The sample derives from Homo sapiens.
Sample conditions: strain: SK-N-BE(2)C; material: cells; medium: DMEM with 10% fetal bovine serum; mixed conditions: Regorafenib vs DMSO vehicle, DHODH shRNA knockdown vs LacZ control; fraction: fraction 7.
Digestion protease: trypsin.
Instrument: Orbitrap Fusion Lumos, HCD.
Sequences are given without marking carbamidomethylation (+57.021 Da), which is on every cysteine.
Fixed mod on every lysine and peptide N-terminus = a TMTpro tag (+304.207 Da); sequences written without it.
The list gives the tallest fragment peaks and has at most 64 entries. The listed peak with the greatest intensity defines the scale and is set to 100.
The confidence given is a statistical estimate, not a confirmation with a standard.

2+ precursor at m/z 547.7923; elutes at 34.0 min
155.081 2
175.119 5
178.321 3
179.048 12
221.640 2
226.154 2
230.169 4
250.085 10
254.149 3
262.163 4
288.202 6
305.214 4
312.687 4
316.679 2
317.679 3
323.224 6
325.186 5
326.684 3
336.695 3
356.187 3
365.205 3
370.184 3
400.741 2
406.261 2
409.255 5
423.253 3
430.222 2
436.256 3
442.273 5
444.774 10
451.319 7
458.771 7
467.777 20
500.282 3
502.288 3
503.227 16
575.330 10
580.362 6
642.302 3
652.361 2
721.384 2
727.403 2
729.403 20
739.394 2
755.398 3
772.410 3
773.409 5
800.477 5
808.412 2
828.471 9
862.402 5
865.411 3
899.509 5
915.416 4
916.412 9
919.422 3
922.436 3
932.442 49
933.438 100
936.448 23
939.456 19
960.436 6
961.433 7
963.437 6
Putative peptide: MRPGVAC
Est. probability: 95%
Modifications: only the fixed ones | Calculated mass: 1093.5697 Da | Backbone bonds with an ion: 4 of 6 | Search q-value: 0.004 | From protein: Large ribosomal subunit protein uL6 (RPL9, P32969) | Organism: Homo sapiens | Observed mass: 1093.570 Da | Peptide ends: one end was not made by the enzyme | Residues the ladder does not order: P3-V5
Assignments: 179.048 y1, 250.085 y2, 503.227 y5, 436.256 b1, 423.253 b5++, 458.771 b6++, 642.302 y6-NH3, 575.330 b2-NH3, 729.403 b4-NH3, 365.205 b4-NH3++, 828.471 b5-NH3, 899.509 b6-NH3, 254.149 PGV internal, 325.186 PGVA internal, 305.214 whole tag